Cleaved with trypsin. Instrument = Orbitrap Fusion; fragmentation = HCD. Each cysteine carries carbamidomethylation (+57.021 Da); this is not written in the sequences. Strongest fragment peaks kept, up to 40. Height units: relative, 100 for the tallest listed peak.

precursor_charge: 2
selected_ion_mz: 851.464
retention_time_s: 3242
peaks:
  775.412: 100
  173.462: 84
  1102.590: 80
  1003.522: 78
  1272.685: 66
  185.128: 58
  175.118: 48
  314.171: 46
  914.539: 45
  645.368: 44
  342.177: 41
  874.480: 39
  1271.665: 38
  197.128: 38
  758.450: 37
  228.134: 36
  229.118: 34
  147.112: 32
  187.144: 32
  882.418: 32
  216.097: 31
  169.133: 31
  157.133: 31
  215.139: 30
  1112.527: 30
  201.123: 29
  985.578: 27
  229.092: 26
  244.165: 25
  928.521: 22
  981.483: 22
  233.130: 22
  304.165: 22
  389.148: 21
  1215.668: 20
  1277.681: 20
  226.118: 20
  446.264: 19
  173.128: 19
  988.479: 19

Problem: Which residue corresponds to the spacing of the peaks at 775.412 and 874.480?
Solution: The separation is 99.068, consistent with valine (V) at residue mass 99.068.

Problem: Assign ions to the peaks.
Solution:
- y1, 175.12
- a2, 187.14
- b2-H2O, 197.13
- b2, 215.14
- y7, 775.41
- y8, 874.48
- y9, 1003.52
- y10, 1102.59
- y11, 1215.67
- y12, 1272.69

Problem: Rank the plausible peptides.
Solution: {"ITNTGLVEVPMGTTLR": 0.99}

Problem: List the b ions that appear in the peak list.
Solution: b2.

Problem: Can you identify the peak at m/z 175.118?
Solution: Identity of m/z 175.118: y1 - the last residue (R), charge 1+.